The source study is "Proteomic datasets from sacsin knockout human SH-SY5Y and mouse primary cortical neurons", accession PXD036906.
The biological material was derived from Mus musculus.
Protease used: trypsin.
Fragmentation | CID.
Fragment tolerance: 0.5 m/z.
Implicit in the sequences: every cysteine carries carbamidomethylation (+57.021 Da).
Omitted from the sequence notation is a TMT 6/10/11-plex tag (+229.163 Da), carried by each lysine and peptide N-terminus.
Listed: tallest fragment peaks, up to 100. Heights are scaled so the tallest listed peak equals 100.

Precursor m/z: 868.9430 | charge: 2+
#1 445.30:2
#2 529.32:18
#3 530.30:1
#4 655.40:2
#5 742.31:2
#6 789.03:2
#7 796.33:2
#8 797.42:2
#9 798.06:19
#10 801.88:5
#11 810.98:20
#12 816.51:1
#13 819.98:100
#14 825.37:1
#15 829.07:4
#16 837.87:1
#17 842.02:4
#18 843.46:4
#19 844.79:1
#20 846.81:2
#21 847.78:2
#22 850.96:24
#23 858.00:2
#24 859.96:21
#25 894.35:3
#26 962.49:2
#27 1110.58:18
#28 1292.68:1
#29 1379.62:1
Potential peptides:
- QSPISTPTS(ph)PGSLR (90%)
- QSPISTPT(ph)SPGSLR (5%)
Modifications: phosphorylation on S9
Chemical formula: C68[13C]4H123N19[15N]O27P
Monoisotopic mass: 1735.8709 Da
Intensity explained: 63%
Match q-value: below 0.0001
Protein match: Neuronal migration protein doublecortin (Dcx, O88809)
Neutral mass: 1735.871 Da
Order taken from the database: Q1-S2, P3-I4, S5-T6, P7-S9, P10-R14
Annotation, assuming the first: 819.98 p-H3PO4^2; 859.96 p-H2O^2; 529.32 y5; 1110.58 b9-H3PO4; 843.46 b6; 894.35 y8; 655.40 b4; 445.30 b2; 530.30 y5 M+1